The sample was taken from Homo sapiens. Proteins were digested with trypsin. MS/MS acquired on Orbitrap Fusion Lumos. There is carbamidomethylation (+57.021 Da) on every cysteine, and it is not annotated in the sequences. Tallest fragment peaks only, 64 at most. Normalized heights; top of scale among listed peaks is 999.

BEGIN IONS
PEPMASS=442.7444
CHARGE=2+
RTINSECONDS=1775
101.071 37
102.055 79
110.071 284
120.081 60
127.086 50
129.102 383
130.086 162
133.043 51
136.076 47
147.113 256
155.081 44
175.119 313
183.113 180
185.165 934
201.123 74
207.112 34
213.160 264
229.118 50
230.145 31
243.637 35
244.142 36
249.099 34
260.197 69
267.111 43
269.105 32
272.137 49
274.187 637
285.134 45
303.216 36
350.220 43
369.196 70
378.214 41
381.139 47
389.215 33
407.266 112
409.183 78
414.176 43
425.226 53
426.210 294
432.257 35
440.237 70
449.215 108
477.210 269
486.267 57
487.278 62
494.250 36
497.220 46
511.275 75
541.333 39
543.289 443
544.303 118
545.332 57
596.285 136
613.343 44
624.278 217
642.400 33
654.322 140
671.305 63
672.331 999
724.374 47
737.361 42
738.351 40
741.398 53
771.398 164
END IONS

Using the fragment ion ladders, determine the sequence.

Precursor record: m/z 442.7444 | charge 2+ | neutral mass 883.474 Da.

The y ladder begins at 19.018 (water plus a proton) and is read from the C-terminus:
y1 175.119: +156.101 = R
y2 274.187: +99.068 = V
y3 389.215: +115.028 = D
y4 486.267: +97.052 = P
y5 543.289: +57.022 = G
y6 672.331: +129.042 = E
y7 771.398: +99.067 = V
Gap between the last y ion and the whole peptide (MH+): 113.08 = L/I

So the match is LVEGPDVR, and its mass works out to 883.476 Da. Telling L from I takes more than these masses.

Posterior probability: 99%
Fragment matches: Imm-E = 102.06, int GP-28 = 127.09, int GP = 155.08, y1 = 175.12, a2 = 185.17, int VE-28 = 201.12, b2 = 213.16, int VE = 229.12, y4(2+) = 243.64, y2 = 274.19, y3 = 389.22, y4 = 486.27, y5 = 543.29, y6-18 = 654.32, y6 = 672.33, y7 = 771.40